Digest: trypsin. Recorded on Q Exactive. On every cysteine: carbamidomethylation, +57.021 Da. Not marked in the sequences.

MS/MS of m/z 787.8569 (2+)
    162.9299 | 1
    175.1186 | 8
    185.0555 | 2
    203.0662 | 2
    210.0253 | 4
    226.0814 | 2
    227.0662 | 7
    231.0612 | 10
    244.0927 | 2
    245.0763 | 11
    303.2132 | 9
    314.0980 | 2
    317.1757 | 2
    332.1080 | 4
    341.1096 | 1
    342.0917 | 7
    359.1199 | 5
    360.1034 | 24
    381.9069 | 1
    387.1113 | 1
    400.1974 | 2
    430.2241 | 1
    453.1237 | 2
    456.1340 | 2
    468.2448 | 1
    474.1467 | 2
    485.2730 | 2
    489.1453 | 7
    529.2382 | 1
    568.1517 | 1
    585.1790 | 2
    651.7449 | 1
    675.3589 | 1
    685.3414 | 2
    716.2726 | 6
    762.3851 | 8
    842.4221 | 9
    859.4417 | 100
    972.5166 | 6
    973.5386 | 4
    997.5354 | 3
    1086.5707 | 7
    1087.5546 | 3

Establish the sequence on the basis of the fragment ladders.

The precursor m/z of 787.8569 at charge 2+ translates to a neutral mass of 1573.699 Da.

Reading from the C-terminal end, the y series starts at water plus a proton (19.018):
y1 175.1186: +156.1008 = R
y2 303.2132: +128.0946 = K
y(n) 675.3589: +372.1457 = possibly W + W
y(n) 762.3851: +87.0262 = S
y(n) 859.4417: +97.0566 = P
y(n) 972.5166: +113.0749 = L/I
y(n) 1086.5707: +114.0541 = N
MH+ - last y ion: 488.14 = a stretch of undetermined residues

b series, reading in from the N-terminus, initial value a proton (1.007):
b2 245.0763: +244.0690 = a gap that could be D + E, or M(+15.99) + P
b3 360.1034: +115.0271 = D
b4 489.1453: +129.0419 = E
b6 716.2726: +227.1273 = a gap that could be A + R, or L/I + N, or Q + V

Combined: {244.0690}DENLPS{372.1457}KR. These steps give only the mass of each gap. Each L may be isoleucine.

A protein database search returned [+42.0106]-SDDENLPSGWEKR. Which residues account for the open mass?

244.0690 = [+42.0106]-SD (calculated 244.070)
372.1457 = GWE (calculated 372.143)
Its calculated mass is 1573.701 Da, and the precursor gives 1573.699.

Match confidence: almost certain
Ion assignments: {"175.1186": "y1+", "203.0662": "int. DD-CO", "226.0814": "int. EN-H2O", "227.0662": "b2-H2O+", "231.0612": "int. DD", "244.0927": "int. EN", "245.0763": "b2+", "303.2132": "y2+", "332.1080": "a3+", "341.1096": "int. DEN-H2O", "342.0917": "b3-H2O+", "359.1199": "int. DEN", "360.1034": "b3+", "430.2241": "y7++", "474.1467": "int. DDEN", "489.1453": "b4+", "585.1790": "b5-H2O+", "675.3589": "y5+", "716.2726": "b6+", "762.3851": "y6+", "842.4221": "y7-NH3+", "859.4417": "y7+", "972.5166": "y8+", "1086.5707": "y9+"}